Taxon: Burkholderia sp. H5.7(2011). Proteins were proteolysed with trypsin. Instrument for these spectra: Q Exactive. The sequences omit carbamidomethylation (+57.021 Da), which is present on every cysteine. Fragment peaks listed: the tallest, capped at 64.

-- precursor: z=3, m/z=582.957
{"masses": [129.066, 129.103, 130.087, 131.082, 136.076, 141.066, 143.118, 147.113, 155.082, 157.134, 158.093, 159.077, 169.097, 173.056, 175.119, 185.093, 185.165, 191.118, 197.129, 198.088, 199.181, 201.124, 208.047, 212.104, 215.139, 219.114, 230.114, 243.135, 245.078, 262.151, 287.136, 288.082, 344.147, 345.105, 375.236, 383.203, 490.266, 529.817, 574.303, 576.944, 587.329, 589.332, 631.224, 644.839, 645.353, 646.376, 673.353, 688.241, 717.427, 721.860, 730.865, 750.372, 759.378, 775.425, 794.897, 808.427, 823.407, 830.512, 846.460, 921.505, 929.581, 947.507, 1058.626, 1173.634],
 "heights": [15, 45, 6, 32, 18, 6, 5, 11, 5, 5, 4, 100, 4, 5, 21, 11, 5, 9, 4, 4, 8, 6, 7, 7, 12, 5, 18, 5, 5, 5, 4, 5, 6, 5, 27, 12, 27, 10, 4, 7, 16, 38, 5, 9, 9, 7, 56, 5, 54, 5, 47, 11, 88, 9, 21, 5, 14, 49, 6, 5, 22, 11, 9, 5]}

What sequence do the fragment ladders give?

The precursor appears at m/z 582.957 with charge 3+; its neutral mass is 1745.849 Da.

y ladder as read from the C-terminus, with water plus a proton (19.018) as the base:
y1 175.119: +156.101 = R
y2 262.151: +87.032 = S
y3 375.236: +113.085 = L/I
y4 490.266: +115.030 = D
y5 589.332: +99.066 = V
y6 717.427: +128.095 = K
y7 830.512: +113.085 = L/I
y8 929.581: +99.069 = V
y9 1058.626: +129.045 = E
Subtracting the last y ion from MH+: 688.23 = a gap of unknown composition

b ions: N-terminus first, starting mass one proton (1.007):
b2 159.077: +158.070 = a mass that would fit A + S, or G + T
b3 230.114: +71.037 = A
b4 287.136: +57.022 = G

From b 287.136, y 1058.626 and the neutral mass: 402.10 = a gap of unknown composition

Putting the steps together: <gap 158.070>AG<gap 402.10>EVLKVDLSR. This is not a full sequence. Leu and Ile weigh the same, so both are written L.

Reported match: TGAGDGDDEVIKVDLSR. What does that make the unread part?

158.070: TG, 158.069 by calculation
402.10: DGDD, 402.102 by calculation
The peptide's calculated mass is 1745.843 Da.

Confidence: very high
Fragment matches:
- 129.066: int(GA)
- 131.082: a2+
- 141.066: b2-H2O+
- 158.093: y1-NH3+
- 159.077: b2+
- 173.056: int(GD)
- 175.119: y1+
- 201.124: int(LS)
- 212.104: b3-H2O+
- 230.114: b3+
- 245.078: int(DE)
- 262.151: y2+
- 287.136: b4+
- 288.082: int(DGD)
- 344.147: int(DEV)
- 345.105: int(GDGD)
- 375.236: y3+
- 490.266: y4+
- 529.817: y9++
- 587.329: y10++
- 589.332: y5+
- 644.839: y11++
- 673.353: y12++
- 717.427: y6+
- 721.860: y13-H2O++
- 730.865: y13++
- 750.372: y14-H2O++
- 759.378: y14++
- 794.897: y15++
- 823.407: y16++
- 830.512: y7+
- 929.581: y8+
- 1058.626: y9+
Apparently also in the isolation window: FATAEGESLLK, charge 2, m/z 583.31; its peaks: y1+ 147.113, b2+ 219.114, y6+ 646.376, y7+ 775.425, y8+ 846.460, y9+ 947.507